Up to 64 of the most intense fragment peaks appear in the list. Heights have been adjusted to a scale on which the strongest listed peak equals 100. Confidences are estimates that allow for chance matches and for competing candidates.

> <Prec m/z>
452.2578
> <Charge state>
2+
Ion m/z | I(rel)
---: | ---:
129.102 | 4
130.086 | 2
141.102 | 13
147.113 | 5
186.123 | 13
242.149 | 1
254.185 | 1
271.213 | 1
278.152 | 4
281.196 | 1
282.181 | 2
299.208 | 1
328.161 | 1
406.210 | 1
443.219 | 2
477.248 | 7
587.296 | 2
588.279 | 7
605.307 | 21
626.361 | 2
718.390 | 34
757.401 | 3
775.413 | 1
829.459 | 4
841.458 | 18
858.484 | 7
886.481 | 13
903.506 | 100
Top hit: (+57.02)-KLQAQMK
Certainty: 0.70
Could also be: K(+57.02)LQAQMK - 0.20
Neutral mass: 902.501 Da
Interpreted peaks, assuming the first: 147.113 [y1], 278.152 [y2], 406.210 [y3], 477.248 [y4], 605.307 [y5], 718.390 [y6], 186.123 [b1], 299.208 [b2], 626.361 [b5], 757.401 [b6], 129.102 [y1-H2O], 130.086 [y1-NH3], 588.279 [y5-NH3], 281.196 [b2-H2O], 282.181 [b2-NH3], 271.213 [a2], 903.506 [precursor], 328.161 [internal-QAQ]

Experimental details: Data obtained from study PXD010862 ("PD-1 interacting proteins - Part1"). Origin (species): Mus musculus. Experimental condition: material: CD4+ effector T cells; extract: Strep-Tactin affinity purification of PD-1 complexes. Digested with trypsin. Which instrument? Orbitrap Fusion Lumos. Processing: isotope clusters collapsed and converted to charge 1; other peaks left as measured.